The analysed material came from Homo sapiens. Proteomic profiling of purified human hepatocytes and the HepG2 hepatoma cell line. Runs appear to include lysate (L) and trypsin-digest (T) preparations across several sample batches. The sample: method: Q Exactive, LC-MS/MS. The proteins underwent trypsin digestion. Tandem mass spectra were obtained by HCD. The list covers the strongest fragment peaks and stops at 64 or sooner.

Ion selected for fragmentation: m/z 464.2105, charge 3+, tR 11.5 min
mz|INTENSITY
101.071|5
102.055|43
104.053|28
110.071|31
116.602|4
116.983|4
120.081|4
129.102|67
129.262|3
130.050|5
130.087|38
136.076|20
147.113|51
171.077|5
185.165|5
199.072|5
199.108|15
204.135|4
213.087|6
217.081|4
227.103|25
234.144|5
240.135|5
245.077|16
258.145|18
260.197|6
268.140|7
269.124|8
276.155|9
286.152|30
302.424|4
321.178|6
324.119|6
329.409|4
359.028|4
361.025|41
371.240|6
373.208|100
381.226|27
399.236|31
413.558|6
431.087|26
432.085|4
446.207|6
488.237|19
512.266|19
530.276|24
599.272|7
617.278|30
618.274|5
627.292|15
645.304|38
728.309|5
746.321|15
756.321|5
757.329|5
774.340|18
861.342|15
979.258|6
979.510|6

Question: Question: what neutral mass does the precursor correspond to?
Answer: 1389.610 Da, from (m/z − 1.00728) × 3.

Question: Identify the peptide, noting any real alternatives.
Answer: ERIMN(+0.98)EEDPEK
ID confidence: 99%

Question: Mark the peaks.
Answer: 102.055 (a1), 104.053 (immonium M), 129.102 (y1-H2O), 130.087 (y1-NH3), 147.113 (y1), 199.108 (PE-CO internal), 213.087 (DP internal), 217.081 (N(+0.98)E-CO internal), 227.103 (PE internal), 245.077 (N(+0.98)E internal), 258.145 (y2-H2O), 268.140 (b2-H2O), 269.124 (b2-NH3), 276.155 (y2), 286.152 (b2), 371.240 (a3), 373.208 (y3), 381.226 (b3-H2O), 399.236 (b3), 488.237 (y4), 512.266 (b4-H2O), 530.276 (b4), 599.272 (y5-H2O), 617.278 (y5), 627.292 (b5-H2O), 645.304 (b5), 728.309 (y6-H2O), 746.321 (y6), 774.340 (b6), 861.342 (y7)